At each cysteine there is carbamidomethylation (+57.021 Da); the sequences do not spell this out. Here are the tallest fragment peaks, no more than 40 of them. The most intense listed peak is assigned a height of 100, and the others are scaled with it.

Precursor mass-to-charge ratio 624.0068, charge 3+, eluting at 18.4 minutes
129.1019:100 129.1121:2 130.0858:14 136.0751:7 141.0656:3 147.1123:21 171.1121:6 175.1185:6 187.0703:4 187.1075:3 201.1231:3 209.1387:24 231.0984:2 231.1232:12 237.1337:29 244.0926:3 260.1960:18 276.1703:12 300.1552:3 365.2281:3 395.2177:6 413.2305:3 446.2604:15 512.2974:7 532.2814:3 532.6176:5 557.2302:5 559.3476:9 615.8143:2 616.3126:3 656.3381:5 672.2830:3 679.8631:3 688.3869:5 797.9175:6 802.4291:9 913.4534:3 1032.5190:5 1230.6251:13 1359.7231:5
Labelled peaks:
147.11: y1 +K
260.20: y2 +I
446.26: y4 +GE
559.35: y5 +I
688.39: y6 +E
802.43: y7 +N
1032.52: y9 +TE
1230.63: y11 +PT
615.81: y11(2+)
679.86: y12(2+) +K
797.92: y14(2+) +HV
532.28: y14(3+)
276.17: b2 +FK
413.23: b3 +H
512.30: b4 +V
656.34: b11(2+)
129.10: y1-H2O
130.09: y1-NH3
913.45: y8-H2O
395.22: b3-H2O
171.11: internal IG
187.07: internal GE
209.14: internal HV-CO
231.10: internal TE
237.13: internal HV
244.09: internal EN
300.16: internal PTT
365.23: internal KHV
672.28: internal PTTENE
616.31: y11(2+) M+1
Peptide matches:
1. FKHVKPTTENEIGEIK: confident, 99%
Calculated mass: 1868.9996 Da
Bonds covered: 11 of 15
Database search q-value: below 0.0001
Source protein: Large ribosomal subunit protein uL24c (rpl24, A0T0J0)
Protein's organism: Phaeodactylum tricornutum
Residues whose order the peaks leave open: F1-K2, P6-T7, T8-E9, G13-E14

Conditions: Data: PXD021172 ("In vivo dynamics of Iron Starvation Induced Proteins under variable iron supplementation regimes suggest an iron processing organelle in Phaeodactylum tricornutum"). The sample derives from Phaeodactylum tricornutum. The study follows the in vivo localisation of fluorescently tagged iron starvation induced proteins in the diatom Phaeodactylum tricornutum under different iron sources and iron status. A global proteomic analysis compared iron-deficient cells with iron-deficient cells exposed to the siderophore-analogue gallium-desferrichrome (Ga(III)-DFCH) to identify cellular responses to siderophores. Experimental condition: material: cells. Digest: trypsin. Data acquired on Q Exactive Plus.